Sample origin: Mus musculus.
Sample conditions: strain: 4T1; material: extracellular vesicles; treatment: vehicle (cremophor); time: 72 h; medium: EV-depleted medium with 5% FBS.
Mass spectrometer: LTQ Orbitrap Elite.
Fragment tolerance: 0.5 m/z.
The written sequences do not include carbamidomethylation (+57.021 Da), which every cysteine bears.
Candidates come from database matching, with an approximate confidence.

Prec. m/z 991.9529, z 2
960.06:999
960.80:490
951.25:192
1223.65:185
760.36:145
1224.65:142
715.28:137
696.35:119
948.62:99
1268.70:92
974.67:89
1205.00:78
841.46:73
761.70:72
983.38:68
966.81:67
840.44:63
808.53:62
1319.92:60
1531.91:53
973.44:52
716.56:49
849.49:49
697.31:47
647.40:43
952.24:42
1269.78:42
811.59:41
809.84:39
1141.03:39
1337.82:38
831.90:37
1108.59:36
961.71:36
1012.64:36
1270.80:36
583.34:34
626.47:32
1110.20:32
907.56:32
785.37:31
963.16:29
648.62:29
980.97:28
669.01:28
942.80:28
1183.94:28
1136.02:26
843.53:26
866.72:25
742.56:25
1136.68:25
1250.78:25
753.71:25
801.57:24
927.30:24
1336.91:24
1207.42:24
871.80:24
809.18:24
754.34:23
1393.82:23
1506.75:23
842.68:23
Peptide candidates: {"IGDQWDKQHDLGHM[+15.9949]MR": "50%", "IGDQWDKQHDLGHMM[+15.9949]R": "45%"}
Annotation (first sequence):
* 583.34 = b5-NH3
* 647.40 = y5
* 715.28 = b6
* 760.36 = y6
* 843.53 = b7
* 849.49 = y13++
* 1012.64 = y8
* 1108.59 = b9
* 1223.65 = b10
* 1224.65 = b10 iso1
* 1268.70 = y10
* 1269.78 = y10 iso1
* 1393.82 = b12